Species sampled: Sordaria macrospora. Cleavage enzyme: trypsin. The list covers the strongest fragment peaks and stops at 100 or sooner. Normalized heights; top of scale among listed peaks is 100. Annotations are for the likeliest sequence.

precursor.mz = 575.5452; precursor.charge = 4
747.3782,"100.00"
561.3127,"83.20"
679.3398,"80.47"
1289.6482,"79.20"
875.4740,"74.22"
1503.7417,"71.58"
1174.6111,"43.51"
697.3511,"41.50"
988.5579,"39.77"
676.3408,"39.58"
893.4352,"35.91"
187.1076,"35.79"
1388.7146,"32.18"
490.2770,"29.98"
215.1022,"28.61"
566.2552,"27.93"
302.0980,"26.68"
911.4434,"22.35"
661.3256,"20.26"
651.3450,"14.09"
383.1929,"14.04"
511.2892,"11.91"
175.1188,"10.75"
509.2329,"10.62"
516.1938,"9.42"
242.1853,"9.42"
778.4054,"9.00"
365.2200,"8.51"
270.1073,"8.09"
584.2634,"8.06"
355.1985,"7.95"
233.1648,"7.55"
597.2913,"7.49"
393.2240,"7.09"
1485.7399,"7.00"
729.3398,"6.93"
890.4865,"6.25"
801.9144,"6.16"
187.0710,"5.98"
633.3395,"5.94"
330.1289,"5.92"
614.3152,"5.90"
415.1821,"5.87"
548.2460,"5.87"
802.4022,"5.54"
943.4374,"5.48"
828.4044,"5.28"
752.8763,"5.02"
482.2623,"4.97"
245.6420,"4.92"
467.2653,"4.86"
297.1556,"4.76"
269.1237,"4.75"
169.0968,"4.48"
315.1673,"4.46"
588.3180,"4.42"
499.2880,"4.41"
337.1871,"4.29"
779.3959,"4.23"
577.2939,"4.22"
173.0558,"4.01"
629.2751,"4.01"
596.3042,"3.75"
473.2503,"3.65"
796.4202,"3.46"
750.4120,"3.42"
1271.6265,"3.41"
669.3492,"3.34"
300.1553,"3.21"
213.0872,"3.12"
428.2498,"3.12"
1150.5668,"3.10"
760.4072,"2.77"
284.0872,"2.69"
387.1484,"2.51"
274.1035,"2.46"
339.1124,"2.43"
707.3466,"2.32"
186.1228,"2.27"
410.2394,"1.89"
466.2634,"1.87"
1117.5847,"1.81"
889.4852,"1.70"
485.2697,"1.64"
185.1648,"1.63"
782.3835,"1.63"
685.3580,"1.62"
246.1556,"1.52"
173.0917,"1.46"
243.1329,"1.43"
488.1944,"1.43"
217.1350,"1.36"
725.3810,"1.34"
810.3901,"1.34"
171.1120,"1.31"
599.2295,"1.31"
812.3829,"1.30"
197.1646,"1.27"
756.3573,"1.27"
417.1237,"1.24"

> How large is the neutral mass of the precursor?
The neutral mass is 2298.152 Da, from (m/z − 1.00728) × 4.

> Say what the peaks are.
169.0968  internal AP
171.1120  internal GL
173.0558  internal DG
175.1188  y1
186.1228  internal GK
187.0710  b2
187.1076  internal VD-CO
213.0872  internal PD
215.1022  internal VD
242.1853  internal LK
243.1329  internal EL
245.6420  y4^2
246.1556  y2
270.1073  internal PDG
284.0872  internal DGE-H2O
297.1556  b3-H2O
300.1553  internal GEL
302.0980  internal DGE
315.1673  b3
330.1289  internal DVD
383.1929  internal PDGL
387.1484  internal DVDG
393.2240  y3
415.1821  internal DGEL
428.2498  internal GELK
473.2503  y4-NH3
482.2623  internal PDGLV
490.2770  y4
509.2329  b5-H2O
561.3127  y5
566.2552  b6-H2O
584.2634  b6
597.2913  internal PDGLVD
676.3408  y6
679.3398  b7-H2O
697.3511  b7
747.3782  y7
778.4054  b8-H2O
779.3959  b8-NH3
796.4202  b8
801.9144  y15^2
875.4740  y8
893.4352  b9-H2O
911.4434  b9
988.5579  y9
1174.6111  y11
1271.6265  y12-H2O
1289.6482  y12
1388.7146  y13
1485.7399  y14-H2O
1503.7417  y14

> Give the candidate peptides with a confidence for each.
EGKPDGLVDVDGELKADAPFAR
Certainty: 0.99
Runners-up: n/a

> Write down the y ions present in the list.
y1, y2, y3, y4, y5, y6, y7, y8, y9, y11, y12, y13, y14 and y15.